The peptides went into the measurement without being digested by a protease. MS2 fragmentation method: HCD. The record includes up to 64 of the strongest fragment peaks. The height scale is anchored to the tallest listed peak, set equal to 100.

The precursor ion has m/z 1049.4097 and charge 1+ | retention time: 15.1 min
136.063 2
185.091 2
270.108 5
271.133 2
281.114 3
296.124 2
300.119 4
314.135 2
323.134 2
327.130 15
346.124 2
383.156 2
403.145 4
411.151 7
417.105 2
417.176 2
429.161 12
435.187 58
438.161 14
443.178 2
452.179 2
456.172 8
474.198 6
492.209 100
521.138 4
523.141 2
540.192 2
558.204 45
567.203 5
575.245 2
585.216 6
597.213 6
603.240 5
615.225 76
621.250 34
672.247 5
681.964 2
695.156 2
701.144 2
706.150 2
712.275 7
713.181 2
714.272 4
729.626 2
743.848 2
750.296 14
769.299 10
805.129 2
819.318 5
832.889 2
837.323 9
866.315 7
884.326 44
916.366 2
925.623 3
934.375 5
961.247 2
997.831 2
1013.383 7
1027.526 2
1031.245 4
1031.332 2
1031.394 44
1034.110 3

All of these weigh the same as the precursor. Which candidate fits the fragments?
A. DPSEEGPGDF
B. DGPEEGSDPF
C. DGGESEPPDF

A fits best. Matched ions (b and y): 14 for A, 5 for B and 5 for C.

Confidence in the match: 0.99
Interpreted peaks:
281.114: y2 +DF
435.187: y4 +PG
492.209: y5 +G
621.250: y6 +E
750.296: y7 +E
837.323: y8 +S
934.375: y9 +P
300.119: b3 +DPS
429.161: b4 +E
558.204: b5 +E
615.225: b6 +G
712.275: b7 +P
769.299: b8 +G
884.326: b9 +D
417.176: y4-H2O
474.198: y5-H2O
603.240: y6-H2O
819.318: y8-H2O
916.366: y9-H2O
540.192: b5-H2O
597.213: b6-H2O
866.315: b9-H2O
185.091: a2
1031.394: prec-H2O
270.108: internal-PGD
296.124: internal-PSE-H2O
314.135: internal-PSE
327.130: internal-GPGD
346.124: internal-SEE
403.145: internal-SEEG
443.178: internal-PSEE